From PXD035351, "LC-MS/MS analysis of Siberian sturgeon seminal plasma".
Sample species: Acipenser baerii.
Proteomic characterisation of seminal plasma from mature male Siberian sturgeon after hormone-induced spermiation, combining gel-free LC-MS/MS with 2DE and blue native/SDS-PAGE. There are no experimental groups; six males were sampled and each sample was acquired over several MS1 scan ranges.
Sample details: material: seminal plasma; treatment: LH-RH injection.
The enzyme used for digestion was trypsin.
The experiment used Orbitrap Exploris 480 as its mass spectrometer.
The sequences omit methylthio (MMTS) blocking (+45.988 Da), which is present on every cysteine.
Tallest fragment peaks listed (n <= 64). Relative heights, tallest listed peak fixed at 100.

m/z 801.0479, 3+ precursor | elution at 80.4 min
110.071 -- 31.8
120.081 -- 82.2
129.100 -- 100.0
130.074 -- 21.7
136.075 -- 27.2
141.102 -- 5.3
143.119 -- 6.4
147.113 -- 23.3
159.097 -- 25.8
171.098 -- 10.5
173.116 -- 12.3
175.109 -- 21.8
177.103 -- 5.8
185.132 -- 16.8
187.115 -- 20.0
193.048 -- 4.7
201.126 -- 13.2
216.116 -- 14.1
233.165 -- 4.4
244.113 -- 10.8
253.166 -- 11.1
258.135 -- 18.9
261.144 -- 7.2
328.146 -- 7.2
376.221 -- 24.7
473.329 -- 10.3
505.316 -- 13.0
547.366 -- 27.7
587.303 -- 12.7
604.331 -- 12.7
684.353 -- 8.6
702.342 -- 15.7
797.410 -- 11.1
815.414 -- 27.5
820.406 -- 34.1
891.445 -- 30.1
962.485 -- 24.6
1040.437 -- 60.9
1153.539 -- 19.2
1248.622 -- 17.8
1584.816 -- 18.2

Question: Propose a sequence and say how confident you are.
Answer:
1) SKEELDLFQSAICASEEVTQK (99%)

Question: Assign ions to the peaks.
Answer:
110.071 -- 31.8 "none"
120.081 -- 82.2 "imm F"
129.100 -- 100.0 "none"
130.074 -- 21.7 "none"
136.075 -- 27.2 "none"
141.102 -- 5.3 "none"
143.119 -- 6.4 "none"
147.113 -- 23.3 "y(1)"
159.097 -- 25.8 "none"
171.098 -- 10.5 "none"
173.116 -- 12.3 "none"
175.109 -- 21.8 "none"
177.103 -- 5.8 "none"
185.132 -- 16.8 "none"
187.115 -- 20.0 "none"
193.048 -- 4.7 "none"
201.126 -- 13.2 "none"
216.116 -- 14.1 "none"
233.165 -- 4.4 "none"
244.113 -- 10.8 "none"
253.166 -- 11.1 "none"
258.135 -- 18.9 "none"
261.144 -- 7.2 "none"
328.146 -- 7.2 "b(3)-NH3"
376.221 -- 24.7 "y(3)"
473.329 -- 10.3 "none"
505.316 -- 13.0 "none"
547.366 -- 27.7 "none"
587.303 -- 12.7 "b(5)"
604.331 -- 12.7 "y(5)"
684.353 -- 8.6 "none"
702.342 -- 15.7 "b(6)"
797.410 -- 11.1 "b(7)-H2O"
815.414 -- 27.5 "b(7)"
820.406 -- 34.1 "y(7)"
891.445 -- 30.1 "y(8)"
962.485 -- 24.6 "b(8)"
1040.437 -- 60.9 "y(9)"
1153.539 -- 19.2 "y(10)"
1248.622 -- 17.8 "b(11)"
1584.816 -- 18.2 "none"

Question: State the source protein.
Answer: Serum albumin 2 (EOD39_11471, A0A662YVA5, Acipenser ruthenus), residues 126 to 146 (not unique: other genes encoding it, 1).